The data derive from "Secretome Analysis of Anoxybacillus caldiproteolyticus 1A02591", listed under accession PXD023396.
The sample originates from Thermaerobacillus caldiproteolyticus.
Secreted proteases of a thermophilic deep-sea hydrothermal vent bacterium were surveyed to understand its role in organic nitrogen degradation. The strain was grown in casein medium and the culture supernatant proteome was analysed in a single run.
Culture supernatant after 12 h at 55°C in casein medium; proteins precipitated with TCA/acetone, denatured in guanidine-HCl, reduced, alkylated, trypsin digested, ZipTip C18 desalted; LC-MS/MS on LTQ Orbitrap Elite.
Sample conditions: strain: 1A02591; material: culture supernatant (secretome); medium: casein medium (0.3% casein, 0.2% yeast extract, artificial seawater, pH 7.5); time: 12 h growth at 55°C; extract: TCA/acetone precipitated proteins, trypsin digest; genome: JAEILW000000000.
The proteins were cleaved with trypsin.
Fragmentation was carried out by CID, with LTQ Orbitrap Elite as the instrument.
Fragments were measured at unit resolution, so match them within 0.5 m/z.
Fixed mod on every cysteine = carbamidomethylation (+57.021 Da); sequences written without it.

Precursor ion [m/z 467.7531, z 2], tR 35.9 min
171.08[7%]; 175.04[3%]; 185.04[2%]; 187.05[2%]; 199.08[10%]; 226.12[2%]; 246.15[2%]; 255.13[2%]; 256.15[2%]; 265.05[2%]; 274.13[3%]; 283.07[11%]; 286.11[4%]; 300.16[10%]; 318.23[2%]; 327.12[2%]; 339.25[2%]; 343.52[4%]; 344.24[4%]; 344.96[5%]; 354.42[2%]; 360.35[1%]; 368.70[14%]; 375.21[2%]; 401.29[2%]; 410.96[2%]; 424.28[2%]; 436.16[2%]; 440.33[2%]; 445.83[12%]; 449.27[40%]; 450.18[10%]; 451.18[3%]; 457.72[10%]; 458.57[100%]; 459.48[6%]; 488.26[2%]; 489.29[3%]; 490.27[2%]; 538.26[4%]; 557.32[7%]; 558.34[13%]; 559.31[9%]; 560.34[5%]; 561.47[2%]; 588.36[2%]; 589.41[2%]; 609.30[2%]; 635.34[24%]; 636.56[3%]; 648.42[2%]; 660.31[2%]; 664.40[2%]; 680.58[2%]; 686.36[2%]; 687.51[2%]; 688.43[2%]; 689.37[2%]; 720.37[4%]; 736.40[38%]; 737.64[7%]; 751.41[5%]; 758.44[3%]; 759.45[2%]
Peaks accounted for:
- a2, 171.08
- y1, 175.04
- b2, 199.08
- b3, 300.16
- y6^2+, 368.70
- p-H2O^2+, 458.57
- y4, 538.26
- b5, 560.34
- b5 13C, 561.47
- y5, 635.34
- y6, 736.40
Peptide candidates:
#1 VVTPYEAR, probability 0.99
Modifications: none
Source protein: Orotidine 5'-phosphate decarboxylase (pyrF, A0A7V9Z4T7)
Protein positions: 210-217
Species: Thermaerobacillus caldiproteolyticus